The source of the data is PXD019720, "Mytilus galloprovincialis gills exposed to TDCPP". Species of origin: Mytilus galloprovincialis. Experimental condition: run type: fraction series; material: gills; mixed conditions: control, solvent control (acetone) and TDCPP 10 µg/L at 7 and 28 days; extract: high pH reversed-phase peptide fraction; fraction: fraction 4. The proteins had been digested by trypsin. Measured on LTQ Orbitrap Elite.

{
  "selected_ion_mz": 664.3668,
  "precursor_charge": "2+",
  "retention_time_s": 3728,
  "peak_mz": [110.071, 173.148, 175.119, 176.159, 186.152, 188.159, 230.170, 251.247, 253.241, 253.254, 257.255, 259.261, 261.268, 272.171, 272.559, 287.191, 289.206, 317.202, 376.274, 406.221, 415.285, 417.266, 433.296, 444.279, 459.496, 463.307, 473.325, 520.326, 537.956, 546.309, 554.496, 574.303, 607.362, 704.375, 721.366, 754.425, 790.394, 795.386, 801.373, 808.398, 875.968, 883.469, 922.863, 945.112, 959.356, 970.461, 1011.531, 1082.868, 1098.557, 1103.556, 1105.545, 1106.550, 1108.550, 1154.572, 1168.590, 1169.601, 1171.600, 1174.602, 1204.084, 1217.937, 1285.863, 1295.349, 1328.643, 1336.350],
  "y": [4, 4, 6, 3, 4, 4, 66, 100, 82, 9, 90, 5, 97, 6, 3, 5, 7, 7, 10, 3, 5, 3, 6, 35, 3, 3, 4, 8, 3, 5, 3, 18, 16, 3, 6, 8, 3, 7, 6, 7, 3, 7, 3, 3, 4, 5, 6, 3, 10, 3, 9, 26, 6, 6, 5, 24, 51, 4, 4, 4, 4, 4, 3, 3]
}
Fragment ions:
376.274 → y(1)+
433.296 → y(2)+
520.326 → y(3)+
607.362 → y(4)+
754.425 → y(5)+
883.469 → y(6)+
1011.531 → y(7)+
317.202 → b(1)+
574.303 → b(3)+
721.366 → b(4)+
808.398 → b(5)+
415.285 → y(2)-H2O+
790.394 → b(5)-H2O+
289.206 → a(1)+
417.266 → a(2)+
546.309 → a(3)+
230.170 → intact tag
Leading candidate: (+229.16)-SQEFSSGK(+229.16)
Est. probability: 0.90
Monoisotopic mass: 1326.7185 Da
Precursor mass error: +0.4 ppm
Share of listed intensity explained: 22%
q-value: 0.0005
Residues the ladder does not order: none